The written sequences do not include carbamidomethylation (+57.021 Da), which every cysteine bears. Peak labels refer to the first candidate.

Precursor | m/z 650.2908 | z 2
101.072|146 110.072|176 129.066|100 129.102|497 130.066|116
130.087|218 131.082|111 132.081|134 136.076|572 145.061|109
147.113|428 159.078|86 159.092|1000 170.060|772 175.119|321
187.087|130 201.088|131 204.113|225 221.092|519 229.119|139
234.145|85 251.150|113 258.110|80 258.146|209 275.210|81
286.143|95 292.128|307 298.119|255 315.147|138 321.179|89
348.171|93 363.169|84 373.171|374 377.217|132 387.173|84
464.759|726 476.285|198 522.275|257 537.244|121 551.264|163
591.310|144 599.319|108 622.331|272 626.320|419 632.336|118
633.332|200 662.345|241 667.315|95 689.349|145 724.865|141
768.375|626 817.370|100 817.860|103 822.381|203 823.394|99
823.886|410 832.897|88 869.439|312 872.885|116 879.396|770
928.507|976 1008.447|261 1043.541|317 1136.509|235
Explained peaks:
m/z 175.119: y1 +R
m/z 377.217: y3 +TT
m/z 476.285: y4 +V
m/z 591.310: y5 +D
m/z 662.345: y6 +A
m/z 822.381: y7 +C
m/z 879.396: y8 +G
m/z 1008.447: y9 +E
m/z 1136.509: y11 +GA
m/z 221.092: b2 +YG
m/z 292.128: b3 +A
m/z 258.110: int(GAE)
m/z 286.143: int(ADV)
m/z 136.076: Y immonium
Assignment: YGAEGCADVTTR
Est. probability: 0.90
Chemical formula: C52H82N16O21S
Monoisotopic mass: 1298.5561 Da
Error: +8.4 ppm
Intensity explained: 25%
Protein match: Ferredoxin--nitrite reductase, chloroplastic (Mp_3g24720, A0AAF6B4F9)
Protein's organism: Marchantia polymorpha
Measured neutral mass: 1298.567 Da
Residues whose order the peaks leave open: none
Further peaks fit a co-eluting peptide: SGIDPQEDALKK (2+, m/z 650.84): b2 145.061, y1 147.113, b3 258.146, y2 275.210, b4 373.171, y8 928.507, y9 1043.541

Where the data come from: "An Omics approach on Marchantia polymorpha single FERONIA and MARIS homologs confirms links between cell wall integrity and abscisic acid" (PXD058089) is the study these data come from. This one is from Marchantia polymorpha. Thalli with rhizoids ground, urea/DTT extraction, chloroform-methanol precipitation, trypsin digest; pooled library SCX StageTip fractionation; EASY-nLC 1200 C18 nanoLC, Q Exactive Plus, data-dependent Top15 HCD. Enzymatic digestion was performed using trypsin. Fragmentation by HCD; spectra measured on Q Exactive Plus.